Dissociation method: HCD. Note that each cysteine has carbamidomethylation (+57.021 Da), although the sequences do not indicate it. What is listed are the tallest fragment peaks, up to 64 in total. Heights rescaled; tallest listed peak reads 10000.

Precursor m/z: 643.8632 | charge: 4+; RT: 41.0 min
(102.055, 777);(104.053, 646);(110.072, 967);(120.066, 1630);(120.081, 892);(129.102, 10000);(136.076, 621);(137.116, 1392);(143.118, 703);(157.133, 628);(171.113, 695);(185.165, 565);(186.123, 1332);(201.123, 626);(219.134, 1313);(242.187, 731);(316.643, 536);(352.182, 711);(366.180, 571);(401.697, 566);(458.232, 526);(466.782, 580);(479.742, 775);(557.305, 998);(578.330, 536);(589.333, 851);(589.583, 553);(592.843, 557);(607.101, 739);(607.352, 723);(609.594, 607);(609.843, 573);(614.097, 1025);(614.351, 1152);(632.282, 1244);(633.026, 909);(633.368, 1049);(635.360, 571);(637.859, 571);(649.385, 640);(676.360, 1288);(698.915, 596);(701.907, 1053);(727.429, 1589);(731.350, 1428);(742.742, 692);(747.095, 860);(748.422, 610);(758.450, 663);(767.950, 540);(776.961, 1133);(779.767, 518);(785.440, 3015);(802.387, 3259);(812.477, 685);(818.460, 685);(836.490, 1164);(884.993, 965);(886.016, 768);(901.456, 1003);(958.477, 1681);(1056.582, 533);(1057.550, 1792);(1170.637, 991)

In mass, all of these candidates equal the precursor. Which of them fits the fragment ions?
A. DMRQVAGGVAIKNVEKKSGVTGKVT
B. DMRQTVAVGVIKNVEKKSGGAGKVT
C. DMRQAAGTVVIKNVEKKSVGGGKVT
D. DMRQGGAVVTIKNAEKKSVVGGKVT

DMRQTVAVGVIKNVEKKSGGAGKVT, candidate B. b and y ions matched to peaks: 6 for A, 26 for B, 6 for C and 6 for D.

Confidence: 99%
Ions assigned:
y1: 120.066
y2: 219.134
y7: 589.333
y8: 676.360
y10 2+: 466.782
y13 2+: 637.859
y14 2+: 701.907
y15 2+: 758.450
y17 2+: 836.490
y18 2+: 886.016
b5: 632.282
b5 2+: 316.643
b6: 731.350
b6 2+: 366.180
b7: 802.387
b7 2+: 401.697
b8: 901.456
b9: 958.477
b9 2+: 479.742
b10: 1057.550
b11: 1170.637
b16 2+: 884.993
b17 3+: 633.026
b22 3+: 742.742
b23 3+: 785.440
b24 3+: 818.460
y1-H2O: 102.055
y2-H2O: 201.123
internal-VA-CO: 143.118
internal-VA: 171.113
internal-GK: 186.123
internal-IK: 242.187
immonium M: 104.053